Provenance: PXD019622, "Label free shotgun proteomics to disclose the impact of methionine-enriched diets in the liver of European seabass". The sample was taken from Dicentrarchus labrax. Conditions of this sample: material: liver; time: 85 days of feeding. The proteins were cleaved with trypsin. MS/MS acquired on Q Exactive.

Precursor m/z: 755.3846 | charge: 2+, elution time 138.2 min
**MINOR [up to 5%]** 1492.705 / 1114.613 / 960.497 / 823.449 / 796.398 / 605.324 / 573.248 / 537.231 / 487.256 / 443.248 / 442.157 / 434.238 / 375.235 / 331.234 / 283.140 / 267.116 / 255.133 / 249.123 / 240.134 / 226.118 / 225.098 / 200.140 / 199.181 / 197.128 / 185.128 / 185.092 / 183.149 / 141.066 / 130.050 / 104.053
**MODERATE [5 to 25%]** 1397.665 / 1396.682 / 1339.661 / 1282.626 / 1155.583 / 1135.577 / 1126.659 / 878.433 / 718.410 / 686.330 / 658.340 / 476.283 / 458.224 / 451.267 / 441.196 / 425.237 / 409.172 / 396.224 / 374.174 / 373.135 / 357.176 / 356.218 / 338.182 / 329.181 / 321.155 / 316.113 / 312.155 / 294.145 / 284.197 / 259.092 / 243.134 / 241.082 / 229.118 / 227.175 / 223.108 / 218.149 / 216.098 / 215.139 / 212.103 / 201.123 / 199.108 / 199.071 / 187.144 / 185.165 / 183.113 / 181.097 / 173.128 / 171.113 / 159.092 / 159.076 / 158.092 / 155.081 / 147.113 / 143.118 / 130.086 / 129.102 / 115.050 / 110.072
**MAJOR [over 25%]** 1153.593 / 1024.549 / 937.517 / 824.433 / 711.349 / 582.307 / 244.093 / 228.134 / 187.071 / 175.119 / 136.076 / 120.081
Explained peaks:
824.433: y6+
1024.549: y8+
711.349: y5+
582.307: y4+
937.517: y7+
1153.593: y9+
228.134: b3+
187.071: int. GE
244.093: int. GGE
175.119: y1+
136.076: imm(Y)
171.113: b2+
373.135: int. GGEE
338.182: y2+
451.267: y3+
1396.682: y12+
1339.661: y11+
259.092: int. EE
329.181: a4+
316.113: int. GEE
115.050: int. GG
201.123: int. SL
143.118: a2+
173.128: int. SL-CO
159.076: int. GE-CO
183.113: int. SL-H2O
357.176: b4+
321.155: y2-NH3+
1135.577: y9-H2O+
227.175: int. LL
215.139: int. LE-CO
374.174: int. LEM
241.082: int. EE-H2O
1282.626: y10+
686.330: b7+
243.134: int. LE
158.092: y1-NH3+
356.218: int. LLE
658.340: a7+
573.248: b6+
434.238: y3-NH3+
487.256: int. LLEM
443.248: int. ESLL
199.181: int. LL-CO
104.053: imm(M)
200.140: a3+
Best match: LGGEESLLEMLYR
Chance of being right: 99%
Modified residues: none
Molecular formula: C66H108N16O22S
Matched intensity: 70%
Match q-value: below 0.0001
From protein: Protein phosphatase 6 regulatory subunit 2 (ppp6r2a, A0A8P4KSE6)
Location: 96-108
Order taken from the database: none